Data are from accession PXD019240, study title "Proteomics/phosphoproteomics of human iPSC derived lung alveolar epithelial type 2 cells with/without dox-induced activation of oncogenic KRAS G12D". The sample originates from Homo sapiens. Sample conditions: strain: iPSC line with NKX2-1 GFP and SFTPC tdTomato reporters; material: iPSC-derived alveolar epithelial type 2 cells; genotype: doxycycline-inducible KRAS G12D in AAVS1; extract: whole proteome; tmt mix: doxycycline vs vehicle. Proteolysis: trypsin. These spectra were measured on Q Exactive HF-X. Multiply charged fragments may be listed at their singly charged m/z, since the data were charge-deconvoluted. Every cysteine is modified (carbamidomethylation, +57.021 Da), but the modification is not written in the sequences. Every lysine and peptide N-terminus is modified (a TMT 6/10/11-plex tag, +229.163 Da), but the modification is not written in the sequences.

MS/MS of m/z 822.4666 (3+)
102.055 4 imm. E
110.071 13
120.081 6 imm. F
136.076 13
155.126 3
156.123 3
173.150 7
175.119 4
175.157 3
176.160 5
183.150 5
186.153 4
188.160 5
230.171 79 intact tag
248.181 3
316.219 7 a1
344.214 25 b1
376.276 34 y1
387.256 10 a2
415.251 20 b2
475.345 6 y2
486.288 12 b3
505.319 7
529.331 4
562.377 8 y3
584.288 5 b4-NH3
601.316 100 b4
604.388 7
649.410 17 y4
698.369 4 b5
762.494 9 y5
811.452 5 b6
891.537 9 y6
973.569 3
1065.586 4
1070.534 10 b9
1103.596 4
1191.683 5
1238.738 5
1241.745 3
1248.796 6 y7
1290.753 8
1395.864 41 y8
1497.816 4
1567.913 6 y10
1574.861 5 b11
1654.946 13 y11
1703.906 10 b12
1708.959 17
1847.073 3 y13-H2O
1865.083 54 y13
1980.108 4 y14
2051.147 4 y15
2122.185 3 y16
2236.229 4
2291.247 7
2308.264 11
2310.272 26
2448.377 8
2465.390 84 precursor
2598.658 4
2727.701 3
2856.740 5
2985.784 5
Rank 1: NAADPISGDFKEISSVK
Confidence: secure
Other contenders: none in contention
PTMs: only the fixed ones; Mass error: -0.1 ppm; Protein: Proliferation marker protein Ki-67 (MKI67, P46013); Residues: 194-210; Taxon: Homo sapiens; Neutral mass: 2464.378 Da